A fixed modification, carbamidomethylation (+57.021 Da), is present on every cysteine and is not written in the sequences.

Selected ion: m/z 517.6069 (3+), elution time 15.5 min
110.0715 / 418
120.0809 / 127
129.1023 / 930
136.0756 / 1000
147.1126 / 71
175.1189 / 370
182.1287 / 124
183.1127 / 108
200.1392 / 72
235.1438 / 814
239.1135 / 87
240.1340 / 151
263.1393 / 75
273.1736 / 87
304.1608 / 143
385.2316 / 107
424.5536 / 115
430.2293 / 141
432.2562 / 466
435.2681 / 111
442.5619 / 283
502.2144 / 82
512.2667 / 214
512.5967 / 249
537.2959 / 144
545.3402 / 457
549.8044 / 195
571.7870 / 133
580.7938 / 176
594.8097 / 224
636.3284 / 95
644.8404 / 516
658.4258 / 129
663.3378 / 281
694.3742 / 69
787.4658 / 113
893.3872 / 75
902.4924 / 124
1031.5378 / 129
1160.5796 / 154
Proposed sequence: YVKEEDEIIKER, very strong, 99%
Modifications: none; Molecular formula: C68H111N17O24; Precursor error: +0.1 ppm; Share of listed intensity explained: 58%; Bond coverage: 11 of 11; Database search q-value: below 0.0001; Protein: ATP-dependent RNA helicase SrmB (srmB, B6EMW4); Residues: 364-375; Organism: Aliivibrio salmonicida; Precursor neutral mass: 1549.799 Da
Marked peaks:
136.0756 immonium Y
235.1438 a2
644.8404 y10++
432.2562 y3
545.3402 y4
175.1189 y1
580.7938 y9++
1160.5796 y9
304.1608 y2
430.2293 y10+++
571.7870 y9-H2O++
658.4258 y5
1031.5378 y8
902.4924 y7
787.4658 y6
385.2316 y6-H2O++
636.3284 y10-NH3++
273.1736 y4++
502.2144 internal-KEED
263.1393 b2
893.3872 b7
694.3742 y11++

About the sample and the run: The sample is from Aliivibrio salmonicida LFI1238. Sample details: strain: LFI1238; medium: minimal medium with 1% beta-chitin as sole carbon source; time: mid-exponential phase. The peptides result from digestion with trypsin. Data were collected with HCD fragmentation on Q Exactive.